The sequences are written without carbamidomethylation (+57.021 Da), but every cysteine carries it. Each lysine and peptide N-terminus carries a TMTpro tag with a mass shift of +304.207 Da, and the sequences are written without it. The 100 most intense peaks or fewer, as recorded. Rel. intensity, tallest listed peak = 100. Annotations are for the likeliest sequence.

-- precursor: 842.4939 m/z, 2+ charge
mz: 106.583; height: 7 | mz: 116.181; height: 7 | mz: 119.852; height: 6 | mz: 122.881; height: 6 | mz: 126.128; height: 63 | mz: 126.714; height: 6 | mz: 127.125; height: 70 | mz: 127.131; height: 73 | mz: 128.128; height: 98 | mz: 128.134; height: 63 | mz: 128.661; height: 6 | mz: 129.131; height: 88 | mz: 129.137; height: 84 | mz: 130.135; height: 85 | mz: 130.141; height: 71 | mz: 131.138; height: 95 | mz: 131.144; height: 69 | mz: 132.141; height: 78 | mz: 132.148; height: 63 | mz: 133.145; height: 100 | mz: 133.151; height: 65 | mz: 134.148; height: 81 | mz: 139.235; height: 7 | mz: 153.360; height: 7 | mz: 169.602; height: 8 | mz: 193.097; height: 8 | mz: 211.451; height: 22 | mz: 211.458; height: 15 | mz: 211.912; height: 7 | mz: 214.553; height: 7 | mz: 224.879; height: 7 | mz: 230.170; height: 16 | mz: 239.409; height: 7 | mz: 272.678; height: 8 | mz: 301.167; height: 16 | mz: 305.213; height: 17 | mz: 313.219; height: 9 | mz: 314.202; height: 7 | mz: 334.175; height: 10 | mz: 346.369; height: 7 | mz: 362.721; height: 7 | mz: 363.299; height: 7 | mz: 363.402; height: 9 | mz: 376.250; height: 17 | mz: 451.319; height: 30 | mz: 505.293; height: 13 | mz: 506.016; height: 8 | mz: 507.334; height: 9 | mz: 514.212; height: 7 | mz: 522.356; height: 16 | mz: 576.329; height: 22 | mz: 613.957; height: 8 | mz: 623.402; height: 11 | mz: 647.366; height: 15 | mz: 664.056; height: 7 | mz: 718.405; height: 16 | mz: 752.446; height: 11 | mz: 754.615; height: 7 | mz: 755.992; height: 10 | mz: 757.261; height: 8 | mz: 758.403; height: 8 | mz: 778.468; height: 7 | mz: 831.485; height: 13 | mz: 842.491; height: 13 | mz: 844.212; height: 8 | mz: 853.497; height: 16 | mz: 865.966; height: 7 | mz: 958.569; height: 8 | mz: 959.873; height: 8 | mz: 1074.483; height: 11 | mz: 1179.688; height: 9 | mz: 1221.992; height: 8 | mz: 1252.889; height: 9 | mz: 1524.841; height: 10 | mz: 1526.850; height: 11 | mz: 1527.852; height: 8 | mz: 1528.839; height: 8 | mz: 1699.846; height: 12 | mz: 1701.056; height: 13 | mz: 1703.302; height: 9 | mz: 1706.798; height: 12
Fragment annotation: reporter (133.15) | reporter (128.13) | reporter (131.14) | reporter (129.13) | reporter (130.14) | reporter (129.14) | reporter (134.15) | reporter (132.14) | reporter (127.13) | reporter (130.14) | reporter (127.13) | reporter (131.14) | reporter (133.15) | reporter (126.13) | reporter (132.15) | reporter (128.13) | y1 (451.32) | b3 (576.33) | b1 (376.25) | intact tag (305.21) | y2 (522.36) | y5 (853.50) | b5 (718.41) | b4 (647.37) | precursor++ (842.49) | b6 (831.49) | b2 (505.29) | y4 (752.45) | y3 (623.40) | y9 (1179.69)
Sequence: AEAAALTETAK [high]
PTMs: only the fixed ones
Matched intensity: 77%
Bonds covered: 10 of 10
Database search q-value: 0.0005
From protein: ATP-binding cassette sub-family C member 4 (ABCC4, O15439)
Residues whose order the peaks leave open: none

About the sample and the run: organism=Homo sapiens. Conditions of this sample: run type: fraction series; extract: whole proteome (no phospho-enrichment); tmt channels: vehicle (DMSO) or ALK inhibitor (AL1), monoculture or coculture with fibroblasts, 4 replicates each; fraction: 11. Protein cleavage by trypsin. Acquisition details: instrument Q Exactive, fragmentation HCD.